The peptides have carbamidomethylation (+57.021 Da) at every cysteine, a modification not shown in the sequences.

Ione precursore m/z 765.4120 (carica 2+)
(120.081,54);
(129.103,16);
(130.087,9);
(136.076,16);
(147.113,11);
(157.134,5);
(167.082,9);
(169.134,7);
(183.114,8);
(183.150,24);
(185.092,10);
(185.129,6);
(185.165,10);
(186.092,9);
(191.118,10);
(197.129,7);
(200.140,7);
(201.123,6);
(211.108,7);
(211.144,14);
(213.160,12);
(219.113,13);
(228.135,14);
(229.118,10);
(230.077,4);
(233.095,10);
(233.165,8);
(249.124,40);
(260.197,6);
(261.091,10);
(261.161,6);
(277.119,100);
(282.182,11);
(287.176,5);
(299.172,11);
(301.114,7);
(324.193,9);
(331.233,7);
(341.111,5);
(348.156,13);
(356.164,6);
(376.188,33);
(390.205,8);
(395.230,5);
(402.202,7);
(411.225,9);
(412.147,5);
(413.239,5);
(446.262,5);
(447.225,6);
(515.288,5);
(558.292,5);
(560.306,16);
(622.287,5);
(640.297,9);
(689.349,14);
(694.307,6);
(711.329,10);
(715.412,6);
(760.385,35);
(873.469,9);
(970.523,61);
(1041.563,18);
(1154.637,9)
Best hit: FEVLAPLAENDAIK
Certainty: high
PTMs: none
Molecular formula: C70H112N16O22
Precursor error: -2.8 ppm
Matched intensity: 69%
Neutral mass: 1528.809 Da
Residues whose order the peaks leave open: F1-E2
Peak assignments: imm. F (120.081), y1-H2O (129.103), y1-NH3 (130.087), y1 (147.113), int. LA-CO (157.134), int. PL-CO (183.150), int. LA (185.129), int. VL-CO (185.165), int. EV-CO (201.123), int. EV-H2O (211.108), int. PL (211.144), int. VL (213.160), int. EV (229.118), int. ND (230.077), a2 (249.124), y2 (260.197), b2 (277.119), int. LAP (282.182), int. NDA (301.114), y3 (331.233), b3 (376.188), int. PLAE (411.225), int. EVLA (413.239), y4 (446.262), b5 (560.306), int. PLAEND (640.297), y6 (689.349), y7 (760.385), y8 (873.469), b9 (970.523), y10 (1041.563), y11 (1154.637)

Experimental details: Organism: Homo sapiens. The experiment used HCD for fragmentation.